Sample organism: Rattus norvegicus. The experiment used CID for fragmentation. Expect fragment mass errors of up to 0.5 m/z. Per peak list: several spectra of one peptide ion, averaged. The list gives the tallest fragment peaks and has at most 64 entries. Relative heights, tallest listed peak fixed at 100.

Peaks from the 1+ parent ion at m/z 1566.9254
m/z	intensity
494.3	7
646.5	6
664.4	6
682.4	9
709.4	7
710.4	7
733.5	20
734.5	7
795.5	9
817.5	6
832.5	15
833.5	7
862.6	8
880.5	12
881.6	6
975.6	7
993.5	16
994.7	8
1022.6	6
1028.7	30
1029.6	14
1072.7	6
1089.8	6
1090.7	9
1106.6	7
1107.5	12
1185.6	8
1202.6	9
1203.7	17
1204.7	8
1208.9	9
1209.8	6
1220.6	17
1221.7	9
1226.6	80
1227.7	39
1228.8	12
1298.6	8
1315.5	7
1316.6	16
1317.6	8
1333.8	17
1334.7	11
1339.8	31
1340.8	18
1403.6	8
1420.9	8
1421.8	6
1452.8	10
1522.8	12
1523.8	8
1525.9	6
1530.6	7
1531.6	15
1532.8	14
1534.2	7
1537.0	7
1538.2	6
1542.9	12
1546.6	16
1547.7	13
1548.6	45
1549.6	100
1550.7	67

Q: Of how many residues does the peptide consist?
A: Its length is 14 residues.

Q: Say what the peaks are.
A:
- 733.5: y6
- 832.5: y7 +V
- 1028.7: y9 +PV
- 1226.6: y11 +PT
- 1339.8: y12 +L
- 1452.8: y13 +L
- 1107.5: b10
- 1220.6: b11 +L
- 1333.8: b12 +I
- 1202.6: b11-H2O
- 734.5: y6 isotope
- 833.5: y7 isotope
- 1029.6: y9 isotope
- 1221.7: b11 isotope
- 1227.7: y11 isotope
- 1334.7: b12 isotope
- 1340.8: y12 isotope

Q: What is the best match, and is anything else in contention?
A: NLLPTPVVSWLISK
Confidence in the match: 99%

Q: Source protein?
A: Flavin-containing monooxygenase 1 (Fmo1, P36365), residues 245 to 258.

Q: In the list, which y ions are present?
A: y6, y7, y9, y11, y12 and y13.

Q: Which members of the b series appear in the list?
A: b10, b11 and b12.